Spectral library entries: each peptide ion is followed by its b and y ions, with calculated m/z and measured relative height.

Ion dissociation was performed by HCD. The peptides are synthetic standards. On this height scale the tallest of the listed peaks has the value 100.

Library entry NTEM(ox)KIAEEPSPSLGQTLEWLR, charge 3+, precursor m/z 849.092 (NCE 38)
175.119   48.7 "y1"
216.098   19.1 "b2"
288.203   15.4 "y2"
345.140   10.8 "b3"
474.282   22.7 "y3"
603.325   11.3 "y4"
650.356   10.4 "y11++"
716.409   17.3 "y5"
817.457   26.9 "y6"
945.515   13.6 "y7"
1002.537   100.0 "y8"
1062.477   9.1 "b9"
1115.621   23.3 "y9"
1202.653   34.4 "y10"
1299.706   36.5 "y11"
1483.790   12.1 "y13"

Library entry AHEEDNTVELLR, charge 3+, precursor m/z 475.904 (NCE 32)
175.119   31.6 "y1"
209.103   17.3 "b2"
288.203   14.2 "y2"
338.146   8.1 "b3"
399.157   5.3 "b7++"
401.287   25.4 "y3"
467.188   5.0 "b4"
530.330   100.0 "y4"
582.215   10.7 "b5"
629.398   24.3 "y5"
696.258   16.7 "b6"
730.446   2.1 "y6"
797.306   16.2 "b7"

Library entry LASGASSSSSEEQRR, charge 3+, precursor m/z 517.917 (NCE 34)
175.119   5.3 "y1"
185.128   11.3 "b2"
272.160   0.6 "b3"
329.182   0.6 "b4"
400.219   0.6 "b5"
446.218   0.8 "y7++"
459.279   1.9 "y3"
489.734   2.4 "y8++"
533.250   6.8 "y9++"
576.766   18.0 "y10++"
588.321   2.0 "y4"
612.284   7.7 "y11++"
640.795   19.8 "y12++"
684.311   100.0 "y13++"
689.316   6.3 "b14++"
719.829   35.1 "y14++"

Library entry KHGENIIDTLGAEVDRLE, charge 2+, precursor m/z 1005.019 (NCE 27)
148.060   2.7 "y1"
266.161   22.5 "b2"
417.246   15.1 "y3"
452.225   4.8 "b4"
532.273   3.2 "y4"
566.268   2.8 "b5"
631.341   3.8 "y5"
679.352   12.6 "b6"
760.384   6.2 "y6"
792.436   13.4 "b7"
831.421   6.9 "y7"
872.442   2.9 "y16++"
874.950   11.2 "b16++"
888.442   14.3 "y8"
907.463   21.6 "b8"
931.492   17.7 "b17++"
940.971   100.0 "y17++"
1001.526   3.8 "y9"
1102.574   23.6 "y10"
1121.595   4.6 "b10"
1217.601   11.6 "y11"
1330.685   6.8 "y12"
1557.812   3.1 "y14"

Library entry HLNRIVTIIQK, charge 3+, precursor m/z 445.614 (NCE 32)
147.113   100.0 "y1"
251.150   11.7 "b2"
261.151   9.0 "b4++"
275.171   7.8 "y2"
317.693   4.0 "b5++"
365.193   3.7 "b3"
367.227   13.6 "b6++"
388.255   3.8 "y3"
417.751   80.8 "b7++"
474.293   43.6 "b8++"
521.294   2.7 "b4"
530.835   12.1 "b9++"
542.846   6.7 "y9++"
599.388   13.0 "y10++"
602.387   3.4 "y5"
634.378   2.5 "b5"
733.447   3.6 "b6"
834.494   18.8 "b7"
947.578   29.5 "b8"

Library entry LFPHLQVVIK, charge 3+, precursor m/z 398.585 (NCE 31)
147.113   60.1 "y1"
260.197   36.4 "y2"
261.160   10.9 "b2"
359.265   13.8 "y3"
368.711   0.6 "b6++"
418.771   100.0 "y7++"
458.334   7.4 "y4"
467.298   42.5 "y8++"
495.271   2.5 "b4"
540.832   2.1 "y9++"
586.392   16.9 "y5"
608.355   0.6 "b5"
699.476   50.1 "y6"
736.414   1.8 "b6"
835.482   1.7 "b7"
836.535   20.7 "y7"
933.588   0.8 "y8"
934.551   1.0 "b8"

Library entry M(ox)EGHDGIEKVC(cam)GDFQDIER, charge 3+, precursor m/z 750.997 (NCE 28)
175.119   19.8 "y1"
277.085   20.3 "b2"
304.162   9.0 "y2"
334.107   12.1 "b3"
404.203   2.5 "y6++"
417.246   31.2 "y3"
443.174   11.3 "b8++"
471.166   21.5 "b4"
507.221   20.9 "b9++"
532.273   16.0 "y4"
556.756   48.1 "b10++"
570.243   25.0 "y9++"
586.193   20.8 "b5"
619.777   12.5 "y10++"
636.771   30.8 "b11++"
643.214   2.0 "b6"
660.331   17.4 "y5"
665.282   8.3 "b12++"
683.825   23.8 "y11++"
722.795   27.1 "b13++"
748.346   16.6 "y12++"
756.298   23.8 "b7"
796.329   6.0 "b14++"
807.400   41.8 "y6"
833.399   40.2 "y14++"
885.341   49.4 "b8"
890.912   43.8 "y15++"
917.872   23.5 "b16++"
922.427   22.4 "y7"
959.442   24.0 "y16++"
974.414   2.6 "b17++"
979.448   73.1 "y8"
987.952   44.3 "y17++"
1013.436   18.4 "b9"
1038.936   4.1 "b18++"
1052.474   8.2 "y18++"
1112.504   7.3 "b10"
1139.479   100.0 "y9"
1238.547   24.9 "y10"
1366.642   2.8 "y11"

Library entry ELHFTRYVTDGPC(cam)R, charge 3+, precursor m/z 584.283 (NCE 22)
175.119   7.5 "y1"
243.134   9.9 "b2"
353.153   4.3 "y6++"
380.193   35.9 "b3"
392.709   3.6 "b6++"
432.202   7.6 "y3"
474.240   12.9 "b7++"
489.224   53.1 "y4"
523.775   37.3 "b8++"
527.261   7.0 "b4"
562.269   14.5 "y9++"
574.298   13.2 "b9++"
604.251   13.8 "y5"
612.793   48.3 "y10++"
631.812   30.7 "b10++"
660.323   5.4 "b11++"
686.327   100.0 "y11++"
705.298   36.9 "y6"
754.857   49.2 "y12++"

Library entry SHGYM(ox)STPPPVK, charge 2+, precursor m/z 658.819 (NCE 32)
147.113   13.5 "y1"
225.098   100.0 "b2"
246.181   1.7 "y2"
282.120   20.5 "b3"
343.234   17.9 "y3"
390.653   2.6 "b7++"
439.179   7.3 "b8++"
440.287   27.4 "y4"
445.183   8.4 "b4"
487.705   5.6 "b9++"
536.232   1.6 "b10++"
537.340   71.8 "y5"
585.766   0.4 "b11++"
592.218   6.6 "b5"
615.303   16.9 "y11++"
638.387   4.3 "y6"
679.250   1.7 "b6"
725.419   6.3 "y7"
780.298   12.0 "b7"
872.455   5.8 "y8"
877.351   1.5 "b8"
974.404   1.4 "b9"
1035.518   4.8 "y9"
1092.539   33.6 "y10"
1170.525   1.5 "b11"

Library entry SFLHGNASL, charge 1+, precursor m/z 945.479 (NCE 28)
485.251   62.3 "b4"
542.272   44.3 "b5"
598.294   100.0 "y6"
656.315   50.9 "b6"
711.378   23.1 "y7"
727.352   80.5 "b7"
814.384   37.3 "b8"

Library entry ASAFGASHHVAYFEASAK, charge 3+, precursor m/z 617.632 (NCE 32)
147.113   16.0 "y1"
159.076   30.3 "b2"
218.150   7.8 "y2"
230.114   9.5 "b3"
305.182   9.8 "y3"
376.219   13.5 "y4"
505.262   9.7 "y5"
518.752   2.8 "b11++"
561.783   10.1 "y10++"
630.312   14.1 "y11++"
652.330   13.2 "y6"
673.828   11.7 "y12++"
709.347   9.0 "y13++"
737.857   100.0 "y14++"
811.392   66.7 "y15++"
815.393   12.4 "y7"
846.910   43.3 "y16++"
866.390   4.5 "b9"
886.430   30.3 "y8"
890.426   15.2 "y17++"
985.499   15.4 "y9"
1122.558   20.4 "y10"

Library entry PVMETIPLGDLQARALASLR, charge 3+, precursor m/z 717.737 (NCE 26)
175.119   0.8 "y1"
197.128   17.7 "b2"
328.169   5.7 "b3"
457.212   9.8 "b4"
549.841   6.3 "y10++"
558.259   7.6 "b5"
607.354   0.3 "y11++"
635.865   2.6 "y12++"
671.343   7.4 "b6"
692.407   1.7 "y13++"
740.933   100.0 "y14++"
797.475   14.0 "y15++"
847.999   21.2 "y16++"
881.480   0.7 "b8"
912.521   19.0 "y17++"
932.503   1.5 "b18++"
978.041   51.6 "y18++"
1027.575   5.2 "y19++"
1053.529   0.6 "b10"